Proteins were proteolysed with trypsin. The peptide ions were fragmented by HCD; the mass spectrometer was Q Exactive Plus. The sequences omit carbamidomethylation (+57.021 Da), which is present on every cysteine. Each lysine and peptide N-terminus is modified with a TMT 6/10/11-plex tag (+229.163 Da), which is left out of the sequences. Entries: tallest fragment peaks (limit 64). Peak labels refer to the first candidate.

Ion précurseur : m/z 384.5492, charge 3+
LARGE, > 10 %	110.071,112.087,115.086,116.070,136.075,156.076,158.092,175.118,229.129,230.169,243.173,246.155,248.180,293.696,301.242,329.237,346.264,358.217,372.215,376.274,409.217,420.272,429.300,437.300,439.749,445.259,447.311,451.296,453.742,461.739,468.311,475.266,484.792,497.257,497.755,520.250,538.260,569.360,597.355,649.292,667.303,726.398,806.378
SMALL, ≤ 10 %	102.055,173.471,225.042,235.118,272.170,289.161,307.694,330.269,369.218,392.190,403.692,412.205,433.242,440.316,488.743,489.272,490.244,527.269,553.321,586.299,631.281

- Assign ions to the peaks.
  - 175.118: y1
- 246.155: y2
- 409.217: y3
- 538.260: y4
- 667.303: y5
- 412.205: y6^2
- 329.237: b1
- 243.173: b2^2
- 307.694: b3^2
- 372.215: b4^2
- 453.742: b5^2
- 158.092: y1-NH3
- 229.129: y2-NH3
- 392.190: y3-NH3
- 520.250: y4-H2O
- 649.292: y5-H2O
- 806.378: y6-NH3
- 403.692: y6-NH3^2
- 468.311: b2-NH3
- 597.355: b3-NH3
- 726.398: b4-NH3
- 301.242: a1
- 102.055: E immonium
- 112.087: R-NH3 immonium
- 136.075: Y immonium
- 230.169: cleaved tag

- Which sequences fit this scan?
  VREEYAR
Reliability: high
Other possibilities: none

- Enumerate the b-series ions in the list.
  b1, b2, b3, b4 and b5.

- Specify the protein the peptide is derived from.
  Dienelactone hydrolase domain-containing protein (CTHT_0013300, G0S1E4, Chaetomium thermophilum), residues 322 to 328.